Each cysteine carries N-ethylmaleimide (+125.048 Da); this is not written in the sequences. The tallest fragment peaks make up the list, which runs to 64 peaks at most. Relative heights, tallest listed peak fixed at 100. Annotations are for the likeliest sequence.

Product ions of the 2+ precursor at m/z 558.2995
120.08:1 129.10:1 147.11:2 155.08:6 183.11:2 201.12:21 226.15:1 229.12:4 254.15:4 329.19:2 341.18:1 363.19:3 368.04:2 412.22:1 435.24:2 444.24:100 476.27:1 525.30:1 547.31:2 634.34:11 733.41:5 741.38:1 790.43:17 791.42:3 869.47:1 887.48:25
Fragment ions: y1+ +K 147.11, y3+ +SE 363.19, y4+ +L 476.27, y5+ +A 547.31, y6+ +S 634.34, y7+ +V 733.41, y8+ +G 790.43, y9+ +P 887.48, y9++ 444.24, b2+ +DL 229.12, y1-H2O+ 129.10, y9-H2O+ 869.47, y9-H2O++ 435.24, a2+ 201.12, internal PG 155.08, internal PGV 254.15, internal PGVS 341.18, internal PGVSA 412.22, internal PGVSAL 525.30
Proposed sequence: DLPGVSALSEK - confident, 99%
Modifications: none | Theoretical neutral mass: 1114.5870 Da | Matched intensity: 94% | Cleavages seen: 8 of 10 | Observed mass: 1114.584 Da | Stretches of unproven order: D1-L2, S9-E10

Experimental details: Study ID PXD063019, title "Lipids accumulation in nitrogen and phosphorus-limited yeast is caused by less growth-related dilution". Species in the dataset: Yarrowia lipolytica and Rhodotorula toruloides. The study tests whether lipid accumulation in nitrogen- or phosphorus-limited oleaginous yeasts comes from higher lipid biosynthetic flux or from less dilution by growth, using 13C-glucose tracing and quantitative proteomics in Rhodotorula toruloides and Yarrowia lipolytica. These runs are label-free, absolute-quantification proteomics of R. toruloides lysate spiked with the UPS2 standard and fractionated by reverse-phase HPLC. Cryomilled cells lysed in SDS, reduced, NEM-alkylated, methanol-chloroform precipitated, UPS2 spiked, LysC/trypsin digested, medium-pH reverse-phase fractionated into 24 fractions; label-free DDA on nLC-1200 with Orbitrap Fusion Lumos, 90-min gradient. Experimental condition: strain: IFO0880; material: cells; method: label-free data-dependent acquisition, Orbitrap Fusion Lumos. Enzyme: trypsin. Fragmented using HCD.